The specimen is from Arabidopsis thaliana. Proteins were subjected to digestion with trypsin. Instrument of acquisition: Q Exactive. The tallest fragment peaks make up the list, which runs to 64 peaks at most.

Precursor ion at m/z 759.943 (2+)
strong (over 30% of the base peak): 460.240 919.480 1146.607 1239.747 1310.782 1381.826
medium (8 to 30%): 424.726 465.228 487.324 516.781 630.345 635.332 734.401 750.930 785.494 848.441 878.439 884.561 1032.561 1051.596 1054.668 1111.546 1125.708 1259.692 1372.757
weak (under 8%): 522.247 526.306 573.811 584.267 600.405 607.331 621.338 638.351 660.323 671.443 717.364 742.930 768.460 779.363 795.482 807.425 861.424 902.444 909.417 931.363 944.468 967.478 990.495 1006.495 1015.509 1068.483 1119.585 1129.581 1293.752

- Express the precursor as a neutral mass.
  It comes to 1517.871 Da, via (m/z − 1.00728) × 2.

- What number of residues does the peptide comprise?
  15 residues long.

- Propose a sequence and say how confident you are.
  HAANAGLVNALNLIK
Estimated confidence: confident, 99%

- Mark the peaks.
  b9++ 424.726
b10++ 460.240
b5 465.228
y4 487.324
b11++ 516.781
b6 522.247
b12++ 573.811
y5 600.405
a7 607.331
b13-H2O++ 621.338
b13++ 630.345
b7 635.332
y6 671.443
b8-NH3 717.364
b8 734.401
precursor-H2O++ 750.930
y7-NH3 768.460
y7 785.494
b9 848.441
y8 884.561
b10-NH3 902.444
b10 919.480
b11 1032.561
y10 1054.668
y11 1125.708
b12-NH3 1129.581
b12 1146.607
y12 1239.747
b13 1259.692
y13-NH3 1293.752
y13 1310.782
b14 1372.757
y14 1381.826

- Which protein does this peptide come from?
  L-ascorbate peroxidase S, chloroplastic/mitochondrial (APXS, Q42592), residues 163 to 177 (shared; other genes: 5).